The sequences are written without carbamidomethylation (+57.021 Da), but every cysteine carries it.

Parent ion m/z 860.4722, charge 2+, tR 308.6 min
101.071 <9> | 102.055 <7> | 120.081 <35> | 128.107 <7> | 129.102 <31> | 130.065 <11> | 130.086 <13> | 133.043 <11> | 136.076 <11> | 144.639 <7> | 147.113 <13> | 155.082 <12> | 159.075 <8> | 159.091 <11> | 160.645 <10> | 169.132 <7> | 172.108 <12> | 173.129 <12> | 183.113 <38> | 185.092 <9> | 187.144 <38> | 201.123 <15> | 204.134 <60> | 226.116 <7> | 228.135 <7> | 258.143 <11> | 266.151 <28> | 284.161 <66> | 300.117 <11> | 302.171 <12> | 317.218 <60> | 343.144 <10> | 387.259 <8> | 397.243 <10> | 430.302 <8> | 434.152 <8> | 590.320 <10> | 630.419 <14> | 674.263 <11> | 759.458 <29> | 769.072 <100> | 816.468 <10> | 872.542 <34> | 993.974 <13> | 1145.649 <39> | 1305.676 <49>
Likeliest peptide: VTTLCCLLESLILGK
Chance of being right: 0.99
Mods: only the fixed ones
Chemical formula: C75H134N18O23S2
Share of listed intensity explained: 56%
Cleavages seen: 11 of 14
Species: Homo sapiens
Precursor neutral mass: 1718.930 Da
Peak labels:
284.161: b3-H2O
204.134: y2
317.218: y3
1305.676: y11
1145.649: y10
183.113: b2-H2O
872.542: y8
129.102: y1-H2O
759.458: y7
201.123: b2
630.419: y6
130.086: y1-NH3
147.113: y1
302.171: b3
173.129: a2
133.043: Imm-C(cam)
397.243: b4-H2O
430.302: y4
434.152: internal LCC
102.055: Imm-E

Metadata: Sampled organism(s): Homo sapiens. Sample details: material: ejaculated spermatozoa. Digest: trypsin. These are HCD spectra.